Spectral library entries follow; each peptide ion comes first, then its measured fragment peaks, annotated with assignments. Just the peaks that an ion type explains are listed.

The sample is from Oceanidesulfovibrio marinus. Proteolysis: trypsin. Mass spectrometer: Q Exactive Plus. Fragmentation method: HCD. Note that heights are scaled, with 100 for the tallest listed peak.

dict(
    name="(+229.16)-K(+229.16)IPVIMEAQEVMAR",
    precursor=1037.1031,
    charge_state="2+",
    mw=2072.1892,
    peakList={175.119: (37.0, "y1"), 211.144: (6.0, "int. IP"), 230.170: (54.2, "intact tag"), 377.197: (5.7, "y3"), 476.264: (19.9, "y4"), 559.432: (10.3, "a1"), 580.282: (6.5, "y10-H2O^2+"), 587.428: (100.0, "b1"), 635.406: (5.7, "b7^2+"), 672.517: (20.7, "a2"), 700.512: (82.0, "b2"), 734.955: (8.3, "b9^2+"), 799.473: (28.9, "b10^2+"), 804.403: (21.5, "y7"), 849.006: (17.7, "b11^2+"), 896.630: (8.5, "b4"), 905.519: (32.3, "b12-H2O^2+"), 1028.596: (18.6, "precursor-NH3^2+"), 1064.481: (7.6, "y9"), 1177.566: (6.1, "y10"), 1269.798: (12.5, "b7"), 1373.692: (70.4, "y12"), 1486.775: (22.6, "y13"), 1597.935: (7.1, "b10")}
)
Conf.: 99%